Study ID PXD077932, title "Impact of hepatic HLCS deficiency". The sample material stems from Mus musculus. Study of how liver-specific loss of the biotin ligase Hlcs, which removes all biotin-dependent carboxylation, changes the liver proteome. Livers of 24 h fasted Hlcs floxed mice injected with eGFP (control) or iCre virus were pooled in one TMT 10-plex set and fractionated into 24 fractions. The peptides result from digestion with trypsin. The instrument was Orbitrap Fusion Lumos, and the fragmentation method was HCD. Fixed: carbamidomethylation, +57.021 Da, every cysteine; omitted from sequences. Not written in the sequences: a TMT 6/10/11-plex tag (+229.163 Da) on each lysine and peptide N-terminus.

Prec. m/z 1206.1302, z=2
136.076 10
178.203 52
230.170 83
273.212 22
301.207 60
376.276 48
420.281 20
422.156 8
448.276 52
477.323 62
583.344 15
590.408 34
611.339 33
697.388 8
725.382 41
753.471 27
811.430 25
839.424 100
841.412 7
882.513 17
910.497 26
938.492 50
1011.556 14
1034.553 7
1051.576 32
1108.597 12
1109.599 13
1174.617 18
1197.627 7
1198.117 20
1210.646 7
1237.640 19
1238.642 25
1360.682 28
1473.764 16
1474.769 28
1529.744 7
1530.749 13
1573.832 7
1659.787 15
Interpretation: AFYNNVLGEYEEYITK (0.99)
Modified residues: only the fixed ones | Chemical formula: C107[13C]8H169N21[15N]2O33 | Calculated mass: 2410.2462 Da | Intensity explained: 89% | Cleavages seen: 15 of 15 | Source protein: Ornithine aminotransferase, mitochondrial (Oat, P29758) | Residues: 114-129 | Neutral mass: 2410.246 Da
Matched peaks: 136.08 (imm(Y)), 230.17 (whole tag), 273.21 (a1), 301.21 (b1), 376.28 (y1), 420.28 (a2), 422.16 (int. EYE), 448.28 (b2), 477.32 (y2), 583.34 (a3), 590.41 (y3), 611.34 (b3), 697.39 (a4), 725.38 (b4), 753.47 (y4), 811.43 (a5), 839.42 (b5), 882.51 (y5), 910.50 (a6), 938.49 (b6), 1011.56 (y6), 1034.55 (b7-NH3), 1051.58 (b7), 1108.60 (b8), 1109.60 (b8+i), 1174.62 (y7), 1197.63 (precursor-NH3(2+)), 1237.64 (b9), 1238.64 (b9+i), 1360.68 (y9), 1473.76 (y10), 1474.77 (y10+i), 1529.74 (b11)